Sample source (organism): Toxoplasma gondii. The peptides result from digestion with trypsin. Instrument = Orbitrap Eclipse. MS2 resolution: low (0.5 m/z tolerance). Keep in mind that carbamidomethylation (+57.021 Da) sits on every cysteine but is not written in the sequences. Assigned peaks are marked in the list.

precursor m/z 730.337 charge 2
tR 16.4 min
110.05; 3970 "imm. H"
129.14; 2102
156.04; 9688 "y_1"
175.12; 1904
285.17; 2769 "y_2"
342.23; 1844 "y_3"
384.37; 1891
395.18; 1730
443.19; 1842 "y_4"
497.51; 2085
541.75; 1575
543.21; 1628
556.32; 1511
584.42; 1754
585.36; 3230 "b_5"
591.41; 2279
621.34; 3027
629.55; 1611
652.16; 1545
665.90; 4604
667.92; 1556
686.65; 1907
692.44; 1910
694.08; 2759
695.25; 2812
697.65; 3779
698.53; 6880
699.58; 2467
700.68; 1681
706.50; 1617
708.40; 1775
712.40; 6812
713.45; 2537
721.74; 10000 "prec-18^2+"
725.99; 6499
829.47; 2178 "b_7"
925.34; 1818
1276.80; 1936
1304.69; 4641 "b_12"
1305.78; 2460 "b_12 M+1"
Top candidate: VRLTDEDSTTGEH (99%)
Chemical formula: C58H94N18O26; Theoretical neutral mass: 1458.6587 Da; Backbone bonds with an ion: 6 of 12; From protein: Uncharacterized protein (TGME49_253140, S8F7L6); Species: Toxoplasma gondii; Observed mass: 1458.659 Da; Residues the ladder does not order: V1-D5, E6-D7, S8-T9